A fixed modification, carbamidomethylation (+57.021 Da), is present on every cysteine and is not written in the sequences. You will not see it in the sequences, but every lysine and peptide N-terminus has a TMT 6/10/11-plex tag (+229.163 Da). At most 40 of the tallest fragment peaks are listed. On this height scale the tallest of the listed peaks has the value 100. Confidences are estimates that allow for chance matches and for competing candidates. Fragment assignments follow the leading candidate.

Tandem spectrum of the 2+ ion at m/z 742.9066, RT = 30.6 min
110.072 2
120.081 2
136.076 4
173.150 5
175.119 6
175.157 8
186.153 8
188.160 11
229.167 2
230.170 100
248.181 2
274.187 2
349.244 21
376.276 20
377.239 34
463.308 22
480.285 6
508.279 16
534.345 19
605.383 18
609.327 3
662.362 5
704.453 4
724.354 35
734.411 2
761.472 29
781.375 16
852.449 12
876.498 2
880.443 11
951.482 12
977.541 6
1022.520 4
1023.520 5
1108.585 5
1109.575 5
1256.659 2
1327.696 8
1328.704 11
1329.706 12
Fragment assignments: 376.276 y1 +K, 463.308 y2 +S, 534.345 y3 +A, 605.383 y4 +A, 704.453 y5 +V, 761.472 y6 +G, 876.498 y7 +D, 977.541 y8 +T, 1108.585 y9 +M, 377.239 b1 +F, 508.279 b2 +M, 609.327 b3 +T, 724.354 b4 +D, 781.375 b5 +G, 880.443 b6 +V, 951.482 b7 +A, 1022.520 b8 +A, 349.244 a1, 480.285 a2, 852.449 a6, 120.081 Imm-F, 230.170 intact tag
Putative IDs:
1. FMTDGVAASK (confidence 99%)
Modifications: only the fixed ones | Chemical formula: C60[13C]8H111N13[15N]2O19S | Calculated monoisotopic mass: 1483.8110 Da | Precursor mass error: -8.3 ppm | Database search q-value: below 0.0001

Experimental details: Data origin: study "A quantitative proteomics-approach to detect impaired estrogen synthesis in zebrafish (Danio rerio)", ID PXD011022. The sample originates from Danio rerio. The sample: material: testis; time: 21 days exposure. Proteins were cut into peptides with trypsin. Analysis was carried out on Q Exactive.